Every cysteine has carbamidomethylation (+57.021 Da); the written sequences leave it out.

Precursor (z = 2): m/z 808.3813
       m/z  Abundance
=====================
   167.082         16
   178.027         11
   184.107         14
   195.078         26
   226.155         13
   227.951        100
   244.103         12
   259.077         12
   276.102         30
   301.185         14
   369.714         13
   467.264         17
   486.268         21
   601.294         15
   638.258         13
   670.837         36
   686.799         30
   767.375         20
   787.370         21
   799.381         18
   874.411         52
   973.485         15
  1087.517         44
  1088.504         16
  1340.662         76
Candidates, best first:
1) QM(ox)PGVNVSWDGQGPK 0.99
PTMs: oxidation on M2 | Stretches of unproven order: Q1-M2, P3-V5, G11-Q12, G13-K15
Assignments: y3 at 301.19, y5 at 486.27, y6 at 601.29, y7 at 787.37, y8 at 874.41, y9 at 973.49, y10 at 1087.52, y13 at 1340.66, y13++ at 670.84, b2 at 276.10, y2-H2O at 226.16, b2-NH3 at 259.08, p-H2O++ at 799.38, internal-PGVNV at 467.26

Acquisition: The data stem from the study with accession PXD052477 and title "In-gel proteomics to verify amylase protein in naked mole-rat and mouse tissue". The study covers Mus musculus and Heterocephalus glaber. The study asks how naked mole-rat hearts handle glycogen under anoxia and whether amylase protein is present in naked mole-rat and mouse organs. Heart, liver and brain homogenates from both species were separated by SDS-PAGE, and bands in the expected amylase size ranges were excised and analysed by proteomics to verify amylase. Sample conditions: extract: in-gel tryptic digest. Protease used: trypsin. The mass spectrometer used was Orbitrap Exploris 480, with HCD as the fragmentation method.